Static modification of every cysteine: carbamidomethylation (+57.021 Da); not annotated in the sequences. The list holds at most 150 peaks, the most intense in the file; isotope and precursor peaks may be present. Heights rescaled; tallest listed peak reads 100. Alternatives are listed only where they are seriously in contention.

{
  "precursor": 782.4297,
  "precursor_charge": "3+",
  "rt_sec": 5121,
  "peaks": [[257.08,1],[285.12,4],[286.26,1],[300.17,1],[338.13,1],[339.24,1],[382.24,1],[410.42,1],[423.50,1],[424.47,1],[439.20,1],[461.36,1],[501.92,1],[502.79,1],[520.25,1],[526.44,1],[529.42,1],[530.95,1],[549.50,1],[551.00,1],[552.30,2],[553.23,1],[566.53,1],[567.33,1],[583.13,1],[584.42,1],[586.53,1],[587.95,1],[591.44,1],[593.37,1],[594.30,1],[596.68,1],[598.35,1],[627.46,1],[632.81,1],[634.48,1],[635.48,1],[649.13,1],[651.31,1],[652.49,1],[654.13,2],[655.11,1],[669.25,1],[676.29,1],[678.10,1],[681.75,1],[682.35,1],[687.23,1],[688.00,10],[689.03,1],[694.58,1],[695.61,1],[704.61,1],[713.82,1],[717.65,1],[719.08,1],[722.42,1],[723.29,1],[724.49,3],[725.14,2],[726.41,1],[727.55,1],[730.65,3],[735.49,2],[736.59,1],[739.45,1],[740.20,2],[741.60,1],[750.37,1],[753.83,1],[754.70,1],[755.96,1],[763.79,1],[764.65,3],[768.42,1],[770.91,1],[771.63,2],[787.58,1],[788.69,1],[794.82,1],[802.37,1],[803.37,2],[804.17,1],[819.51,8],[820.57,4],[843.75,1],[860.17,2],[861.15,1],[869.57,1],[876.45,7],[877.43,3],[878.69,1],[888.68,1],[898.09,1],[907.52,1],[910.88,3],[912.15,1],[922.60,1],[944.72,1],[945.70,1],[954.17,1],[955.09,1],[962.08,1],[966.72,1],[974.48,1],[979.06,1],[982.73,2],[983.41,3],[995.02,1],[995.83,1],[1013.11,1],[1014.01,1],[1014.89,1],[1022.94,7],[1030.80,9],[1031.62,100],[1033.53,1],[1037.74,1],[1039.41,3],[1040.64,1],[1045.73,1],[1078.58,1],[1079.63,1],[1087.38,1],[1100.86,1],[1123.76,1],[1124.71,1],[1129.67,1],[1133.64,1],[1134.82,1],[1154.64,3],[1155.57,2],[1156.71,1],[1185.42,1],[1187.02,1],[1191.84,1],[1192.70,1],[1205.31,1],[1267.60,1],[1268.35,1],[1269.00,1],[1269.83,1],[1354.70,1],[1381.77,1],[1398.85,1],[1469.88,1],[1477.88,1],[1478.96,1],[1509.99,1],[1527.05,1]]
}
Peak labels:
m/z 819.51: y7
m/z 876.45: y8 +G
m/z 1039.41: y9 +Y
m/z 1154.64: y10 +D
m/z 910.88: y16^2
m/z 982.73: y18^2 +GS
m/z 1030.80: y19^2 +P
m/z 688.00: y19^3
m/z 285.12: b3 +VGQ
m/z 740.20: b8
m/z 735.49: b14^2
m/z 820.57: y7 M+1
m/z 877.43: y8 M+1
m/z 1155.57: y10 M+1
Likeliest peptide: VGQPGSTIKPILDYGPAVEYLK, probability 99%
Modified residues: none
Calculated monoisotopic mass: 2344.2678 Da
Cleavages seen: 8 of 21
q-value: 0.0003
Protein match: Penicillin-binding protein 1A (HNR31_001846, A0A7V9Z6S8)
Precursor neutral mass: 2344.267 Da

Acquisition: Material from Thermaerobacillus caldiproteolyticus was analysed. Sample conditions: strain: 1A02591; material: culture supernatant (secretome); medium: casein medium (0.3% casein, 0.2% yeast extract, artificial seawater, pH 7.5); time: 12 h growth at 55°C; extract: TCA/acetone precipitated proteins, trypsin digest; genome: JAEILW000000000. Peptides were produced with trypsin as the protease. The instrument was LTQ Orbitrap Elite, and the fragmentation method was CID. MS2 resolution: low (0.5 m/z tolerance).